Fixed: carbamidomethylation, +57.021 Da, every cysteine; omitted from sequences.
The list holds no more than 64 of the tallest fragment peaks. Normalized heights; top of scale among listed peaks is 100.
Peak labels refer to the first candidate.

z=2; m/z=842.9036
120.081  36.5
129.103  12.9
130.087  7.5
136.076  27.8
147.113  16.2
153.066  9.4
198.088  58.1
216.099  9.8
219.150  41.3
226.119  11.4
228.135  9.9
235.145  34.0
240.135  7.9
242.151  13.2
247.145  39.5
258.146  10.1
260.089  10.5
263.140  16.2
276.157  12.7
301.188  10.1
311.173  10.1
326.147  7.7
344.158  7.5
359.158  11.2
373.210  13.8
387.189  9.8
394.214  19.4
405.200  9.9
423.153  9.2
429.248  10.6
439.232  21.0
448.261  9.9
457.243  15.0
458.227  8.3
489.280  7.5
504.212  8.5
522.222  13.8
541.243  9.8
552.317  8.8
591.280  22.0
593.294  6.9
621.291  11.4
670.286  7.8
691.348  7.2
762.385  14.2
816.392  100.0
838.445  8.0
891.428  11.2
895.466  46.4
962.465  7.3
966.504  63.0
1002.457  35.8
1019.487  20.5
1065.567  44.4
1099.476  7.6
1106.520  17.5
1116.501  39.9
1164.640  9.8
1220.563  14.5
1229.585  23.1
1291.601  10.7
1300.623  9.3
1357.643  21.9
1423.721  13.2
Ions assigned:
mz,ion
147.113,y1
448.261,y4
691.348,y6
762.385,y7
891.428,y8
962.465,y9
1019.487,y10
1106.520,y11
1220.563,y12
1291.601,y13
247.145,b2
394.214,b3
129.103,y1-H2O
130.087,y1-NH3
1002.457,y10-NH3
219.150,a2
120.081,imm F
Putative peptide: VFFANSGAEANEGMIK
Match confidence: very high
Other contenders: n/a
Mods: none
Elemental formula: C74H113N19O24S
Error: -0.0 ppm
Bond coverage: 11 of 15
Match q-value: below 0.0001
Measured neutral mass: 1683.793 Da
Likely also present: GSALGALNGEPQWEEK, charge 2, m/z 843.41; its peaks: b3 216.099, y2 276.157, y3 405.200, b6 457.243, y4 591.280, y6 816.392, y9 1116.501, y10 1229.585, y11 1300.623, y12 1357.643

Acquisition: Sample details: organism: mouse cecal microbiota; treatment: 100% U-13C glucose labelling; medium: deoxygenated M9 medium with 0.3 g/L sodium thioglycolate; setting: anaerobic incubation. Proteins were subjected to digestion with trypsin. Note that the data were acquired on Orbitrap Fusion Lumos with HCD fragmentation.